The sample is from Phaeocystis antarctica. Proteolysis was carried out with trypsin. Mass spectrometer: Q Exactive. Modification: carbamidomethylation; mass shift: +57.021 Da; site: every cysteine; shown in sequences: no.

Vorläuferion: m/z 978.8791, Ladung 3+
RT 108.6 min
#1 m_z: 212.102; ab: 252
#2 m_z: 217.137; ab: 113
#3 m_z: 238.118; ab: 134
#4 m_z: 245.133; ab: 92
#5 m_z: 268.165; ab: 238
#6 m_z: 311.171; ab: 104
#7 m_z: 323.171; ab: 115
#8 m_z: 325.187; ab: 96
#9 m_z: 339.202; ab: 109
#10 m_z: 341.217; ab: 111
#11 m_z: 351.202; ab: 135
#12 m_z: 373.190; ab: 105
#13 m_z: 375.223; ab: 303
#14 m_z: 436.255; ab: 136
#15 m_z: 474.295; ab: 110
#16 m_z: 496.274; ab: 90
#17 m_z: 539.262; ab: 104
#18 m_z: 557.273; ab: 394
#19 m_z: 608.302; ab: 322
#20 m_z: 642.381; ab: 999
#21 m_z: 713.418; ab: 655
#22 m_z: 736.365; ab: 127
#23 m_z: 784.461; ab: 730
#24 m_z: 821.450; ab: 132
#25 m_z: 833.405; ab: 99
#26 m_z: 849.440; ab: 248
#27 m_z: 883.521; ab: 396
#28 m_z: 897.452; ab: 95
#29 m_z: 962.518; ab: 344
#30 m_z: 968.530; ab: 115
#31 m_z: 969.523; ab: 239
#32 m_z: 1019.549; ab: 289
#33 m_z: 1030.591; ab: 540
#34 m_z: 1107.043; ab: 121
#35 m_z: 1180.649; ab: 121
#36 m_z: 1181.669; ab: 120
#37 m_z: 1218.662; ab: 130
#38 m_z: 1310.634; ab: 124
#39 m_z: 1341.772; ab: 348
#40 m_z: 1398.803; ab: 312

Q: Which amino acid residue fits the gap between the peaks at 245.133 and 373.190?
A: The gap is 128.057, which matches glutamine (Q), residue mass 128.059.

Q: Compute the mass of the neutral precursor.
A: 2933.615 Da, where the mass equals 3 times (m/z − 1.00728).

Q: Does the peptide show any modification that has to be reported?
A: Nope.

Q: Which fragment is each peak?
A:
y3 +LDK: 375.223
y4 +V: 474.295
y6 +PA: 642.381
y7 +A: 713.418
y8 +A: 784.461
y9 +V: 883.521
y10 +F: 1030.591
y13 +PTL: 1341.772
y14 +G: 1398.803
y24++: 1180.649
b2 +ML: 245.133
b3 +Q: 373.190
b8: 897.452
b13: 1310.634
b5-H2O: 557.273
a2: 217.137
int. LGP: 268.165
int. AAPA: 311.171
int. PPQ: 323.171
int. PQL: 339.202
int. GLLG: 341.217
int. PPQL: 436.255
int. PAVLD: 496.274
int. PPQLGD: 608.302

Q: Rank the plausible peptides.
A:
1. MLQTTPPQLGDAGLLGPTLFVAAPAVLDK (confidence 90%)

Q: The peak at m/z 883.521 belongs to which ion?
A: Assignment for m/z 883.521: y9, i.e. the last 9 residues (VAAPAVLDK), charge 1+.

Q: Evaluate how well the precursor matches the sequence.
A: +7.4 ppm, based on a calculated m/z of 978.8718.

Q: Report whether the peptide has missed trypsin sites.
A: No site was missed.

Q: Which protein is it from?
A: AMP-dependent synthetase/ligase domain-containing protein (PANT1444_LOCUS4087, A0A7S0E8W3), residues 330 to 358.